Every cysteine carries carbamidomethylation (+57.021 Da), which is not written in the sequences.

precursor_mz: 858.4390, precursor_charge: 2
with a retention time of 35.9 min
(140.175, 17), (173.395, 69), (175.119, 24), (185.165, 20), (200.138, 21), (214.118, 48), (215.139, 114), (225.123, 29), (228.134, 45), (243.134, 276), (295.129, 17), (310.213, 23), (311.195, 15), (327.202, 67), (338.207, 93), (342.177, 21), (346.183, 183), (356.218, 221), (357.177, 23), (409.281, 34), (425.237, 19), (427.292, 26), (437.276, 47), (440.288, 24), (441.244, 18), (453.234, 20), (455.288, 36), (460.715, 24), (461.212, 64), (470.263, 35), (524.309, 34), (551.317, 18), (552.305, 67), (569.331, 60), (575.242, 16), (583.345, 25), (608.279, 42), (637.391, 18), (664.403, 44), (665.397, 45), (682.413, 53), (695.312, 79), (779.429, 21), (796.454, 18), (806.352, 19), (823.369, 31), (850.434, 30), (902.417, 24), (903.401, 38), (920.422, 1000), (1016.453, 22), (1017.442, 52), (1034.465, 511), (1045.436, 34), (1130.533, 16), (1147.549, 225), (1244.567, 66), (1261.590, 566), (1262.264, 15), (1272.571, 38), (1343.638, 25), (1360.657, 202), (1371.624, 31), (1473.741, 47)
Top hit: ELLVNLNPQSFDGNR 0.99
PTMs: none; Error: -0.2 ppm; Share of listed intensity explained: 88%; Bonds covered: 12 of 14; Protein match: DNA-directed RNA polymerase subunit beta (rpoB, A0A0D8FWV3); Residues: 985-999; Species: Ferrimicrobium acidiphilum; Order not shown by the fragments: E1-L2, G13-N14
Identified fragments: y1 = 175.119; internal NL-CO = 200.138; internal VN = 214.118; a2 = 215.139; b2-H2O = 225.123; internal NL = 228.134; b2 = 243.134; internal LVN = 327.202; b3-H2O = 338.207; internal NLN = 342.177; y3 = 346.183; b3 = 356.218; a4 = 427.292; b4-H2O = 437.276; internal LLVN = 440.288; internal VNLN = 441.244; b4 = 455.288; y8(2+) = 460.715; y4 = 461.212; b5-H2O = 551.317; b5-NH3 = 552.305; b5 = 569.331; y5 = 608.279; b6-H2O = 664.403; b6 = 682.413; y6 = 695.312; b7-NH3 = 779.429; b7 = 796.454; y7 = 823.369; y8-H2O = 902.417; y8-NH3 = 903.401; y8 = 920.422; y9-H2O = 1016.453; y9-NH3 = 1017.442; y9 = 1034.465; y10-NH3 = 1130.533; y10 = 1147.549; y11-NH3 = 1244.567; y11 = 1261.590; y12-NH3 = 1343.638; y12 = 1360.657; y13 = 1473.741

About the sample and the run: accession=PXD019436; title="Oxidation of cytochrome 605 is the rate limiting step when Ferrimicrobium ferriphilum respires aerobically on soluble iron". Sample: Ferrimicrobium acidiphilum DSM 19497. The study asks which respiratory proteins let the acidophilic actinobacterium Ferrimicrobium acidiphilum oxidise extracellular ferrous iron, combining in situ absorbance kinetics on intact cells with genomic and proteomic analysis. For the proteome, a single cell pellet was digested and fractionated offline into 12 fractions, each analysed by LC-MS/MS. Recorded for this sample: run type: fraction series; strain: DSM 19497; material: cells; fraction: basic reverse phase fraction 11. Proteins were digested with trypsin. MS2 spectra: HCD, acquired on Orbitrap Fusion.